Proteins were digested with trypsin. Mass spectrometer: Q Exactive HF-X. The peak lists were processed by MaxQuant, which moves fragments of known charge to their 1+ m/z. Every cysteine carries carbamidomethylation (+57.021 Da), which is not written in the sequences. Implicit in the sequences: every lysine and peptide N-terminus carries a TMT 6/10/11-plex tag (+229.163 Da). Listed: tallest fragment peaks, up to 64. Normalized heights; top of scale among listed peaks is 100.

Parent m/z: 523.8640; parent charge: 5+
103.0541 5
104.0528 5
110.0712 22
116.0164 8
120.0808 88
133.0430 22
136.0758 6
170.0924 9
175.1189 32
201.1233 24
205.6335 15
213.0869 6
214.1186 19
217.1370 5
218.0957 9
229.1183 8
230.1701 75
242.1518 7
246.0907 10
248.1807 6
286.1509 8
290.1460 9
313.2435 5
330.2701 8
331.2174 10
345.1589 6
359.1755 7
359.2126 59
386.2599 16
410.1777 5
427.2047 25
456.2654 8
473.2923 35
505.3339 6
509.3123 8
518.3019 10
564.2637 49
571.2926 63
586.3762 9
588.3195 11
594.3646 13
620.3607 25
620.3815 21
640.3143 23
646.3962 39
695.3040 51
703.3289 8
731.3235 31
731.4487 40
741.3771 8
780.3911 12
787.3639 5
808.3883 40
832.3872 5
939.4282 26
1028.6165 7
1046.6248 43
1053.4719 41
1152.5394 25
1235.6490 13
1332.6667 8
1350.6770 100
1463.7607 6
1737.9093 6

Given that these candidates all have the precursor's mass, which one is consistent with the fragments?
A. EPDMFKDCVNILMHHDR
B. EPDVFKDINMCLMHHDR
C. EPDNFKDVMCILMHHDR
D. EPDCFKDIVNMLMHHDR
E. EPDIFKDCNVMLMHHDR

Select D (EPDCFKDIVNMLMHHDR).

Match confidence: confident, 99%
Ion assignments: 175.1189 (y1), 290.1460 (y2), 427.2047 (y3), 564.2637 (y4), 695.3040 (y5), 808.3883 (y6), 939.4282 (y7), 1053.4719 (y8), 1152.5394 (y9), 1737.9093 (y12), 359.2126 (b1), 456.2654 (b2), 571.2926 (b3), 731.3235 (b4), 1235.6490 (b6), 1350.6770 (b7), 1463.7607 (b8), 410.1777 (y3-NH3), 1332.6667 (b7-H2O), 331.2174 (a1), 703.3289 (a4), 201.1233 (int(DI-CO)), 213.0869 (int(PD)), 214.1186 (int(VN)), 218.0957 (int(NM-CO)), 229.1183 (int(DI)), 246.0907 (int(NM)), 345.1589 (int(VNM)), 359.1755 (int(NML)), 473.2923 (int(KD)), 505.3339 (int(FK)), 586.3762 (int(KDI)), 620.3607 (int(FKD)), 780.3911 (int(DCFK)), 104.0528 (imm. M), 110.0712 (imm. H), 120.0808 (imm. F), 133.0430 (imm. C(cam)), 230.1701 (intact tag)